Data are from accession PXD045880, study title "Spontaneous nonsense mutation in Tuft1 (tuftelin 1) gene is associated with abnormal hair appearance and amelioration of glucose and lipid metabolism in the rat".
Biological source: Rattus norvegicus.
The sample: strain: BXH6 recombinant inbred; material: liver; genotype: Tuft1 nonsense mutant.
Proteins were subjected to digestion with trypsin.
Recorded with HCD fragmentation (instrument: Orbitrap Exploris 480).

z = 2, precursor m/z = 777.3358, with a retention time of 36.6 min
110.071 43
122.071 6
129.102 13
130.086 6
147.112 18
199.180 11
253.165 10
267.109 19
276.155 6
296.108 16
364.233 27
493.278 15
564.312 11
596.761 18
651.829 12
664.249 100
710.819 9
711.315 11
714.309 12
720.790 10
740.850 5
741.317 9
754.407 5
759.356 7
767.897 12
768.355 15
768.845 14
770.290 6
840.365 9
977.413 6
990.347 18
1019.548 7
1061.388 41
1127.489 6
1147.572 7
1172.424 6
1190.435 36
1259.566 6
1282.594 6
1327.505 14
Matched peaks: 110.071 = imm H, 129.102 = y1-H2O, 130.086 = y1-NH3, 147.112 = y1, 199.180 = a2, 267.109 = internal-HE, 296.108 = y2, 364.233 = b3, 493.278 = b4, 564.312 = b5, 664.249 = y11++, 720.790 = y12++, 990.347 = y8, 1061.388 = y9, 1172.424 = y10-H2O, 1190.435 = y10
Best match: IIHEAGYSEEEC(mmts)K
Conf.: very high
Calculated monoisotopic mass: 1552.6538 Da | Precursor mass error: +2.1 ppm | Intensity explained: 64% | Backbone bonds with an ion: 7 of 12 | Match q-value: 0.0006 | From protein: Guanine nucleotide-binding protein G(i) subunit alpha-1 (Gnai1, P10824) | Protein positions: 55-67